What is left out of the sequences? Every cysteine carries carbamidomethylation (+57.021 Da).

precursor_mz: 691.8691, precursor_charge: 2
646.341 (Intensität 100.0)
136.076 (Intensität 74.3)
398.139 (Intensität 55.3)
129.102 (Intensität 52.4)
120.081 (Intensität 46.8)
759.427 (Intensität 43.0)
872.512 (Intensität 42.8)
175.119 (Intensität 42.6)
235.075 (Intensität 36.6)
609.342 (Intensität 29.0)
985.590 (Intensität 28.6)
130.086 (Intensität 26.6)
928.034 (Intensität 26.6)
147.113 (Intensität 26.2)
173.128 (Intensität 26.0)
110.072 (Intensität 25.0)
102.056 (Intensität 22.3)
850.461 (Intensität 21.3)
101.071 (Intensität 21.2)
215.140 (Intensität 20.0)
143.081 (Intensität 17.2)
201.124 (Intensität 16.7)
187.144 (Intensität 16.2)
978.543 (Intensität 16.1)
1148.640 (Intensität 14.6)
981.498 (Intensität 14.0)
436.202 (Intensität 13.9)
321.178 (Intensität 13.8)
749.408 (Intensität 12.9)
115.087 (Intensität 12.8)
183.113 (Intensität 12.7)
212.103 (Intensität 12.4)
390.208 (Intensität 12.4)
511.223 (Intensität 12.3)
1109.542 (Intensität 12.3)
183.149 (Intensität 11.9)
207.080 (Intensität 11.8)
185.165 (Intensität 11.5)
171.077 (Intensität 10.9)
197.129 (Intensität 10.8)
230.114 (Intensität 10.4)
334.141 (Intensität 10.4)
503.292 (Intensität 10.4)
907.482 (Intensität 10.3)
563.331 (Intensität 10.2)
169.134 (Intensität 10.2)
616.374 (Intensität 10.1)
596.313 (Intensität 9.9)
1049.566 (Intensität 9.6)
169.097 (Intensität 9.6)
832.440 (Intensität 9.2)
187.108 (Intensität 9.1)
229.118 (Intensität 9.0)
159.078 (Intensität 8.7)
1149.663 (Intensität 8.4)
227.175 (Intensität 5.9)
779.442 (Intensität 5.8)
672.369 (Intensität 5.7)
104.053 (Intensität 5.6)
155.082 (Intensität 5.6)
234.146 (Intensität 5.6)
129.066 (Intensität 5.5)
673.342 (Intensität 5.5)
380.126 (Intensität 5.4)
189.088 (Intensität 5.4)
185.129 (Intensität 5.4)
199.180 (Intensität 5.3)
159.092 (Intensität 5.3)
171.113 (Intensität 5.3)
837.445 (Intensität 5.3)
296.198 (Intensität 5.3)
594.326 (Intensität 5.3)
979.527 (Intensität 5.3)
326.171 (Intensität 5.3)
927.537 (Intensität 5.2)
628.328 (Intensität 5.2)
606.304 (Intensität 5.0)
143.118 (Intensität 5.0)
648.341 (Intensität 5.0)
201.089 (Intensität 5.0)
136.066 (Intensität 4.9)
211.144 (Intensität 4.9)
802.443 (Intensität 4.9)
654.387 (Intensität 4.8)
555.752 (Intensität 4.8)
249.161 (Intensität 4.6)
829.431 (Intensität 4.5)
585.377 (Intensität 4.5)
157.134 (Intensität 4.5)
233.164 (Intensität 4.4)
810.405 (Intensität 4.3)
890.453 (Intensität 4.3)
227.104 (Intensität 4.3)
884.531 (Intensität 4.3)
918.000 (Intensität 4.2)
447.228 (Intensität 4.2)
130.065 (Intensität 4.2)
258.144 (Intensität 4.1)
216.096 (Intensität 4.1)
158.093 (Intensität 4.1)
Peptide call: M[Oxidation]SYLLLPLDSSK, probability 99%
PTMs: oxidation on M1; Molecular formula: C62H103N13O20S; Monoisotopic mass: 1381.7163 Da; Precursor error: +5.3 ppm; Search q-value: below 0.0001; Precursor neutral mass: 1381.724 Da
Interpreted peaks: y1 147.113, y2 234.146, y3 321.178, y4 436.202, y6 646.341, y7 759.427, y8 872.512, y9 985.590, b2 235.075, b3 398.139, b4 511.223, y1-H2O 129.102, y1-NH3 130.086, y6-H2O 628.328, y11-H2O++ 609.342, b2-CH4SO 171.077, b3-CH4SO 334.141, b3-H2O 380.126, b4-CH4SO 447.228, b5-H2O 606.304, a2 207.080, internal-PLD 326.171, immonium M 104.053, immonium Y 136.076
Probably mixed in: VTITGSPAATQAAQYLISQR [z=3] - y1 175.119, b2 201.124, y3 390.208, y4 503.292, y6 779.442, y8 978.543

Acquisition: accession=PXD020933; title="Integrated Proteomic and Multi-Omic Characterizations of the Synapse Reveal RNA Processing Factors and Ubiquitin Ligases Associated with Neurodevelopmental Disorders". Organisms in this study: Homo sapiens and Mus musculus. Recorded for this sample: strain: hiPSC-derived induced neurons; material: induced neurons; time: 3 weeks; extract: postsynaptic density fraction. Protease used: trypsin. Peptides were fragmented with HCD and the spectra were recorded on Q Exactive.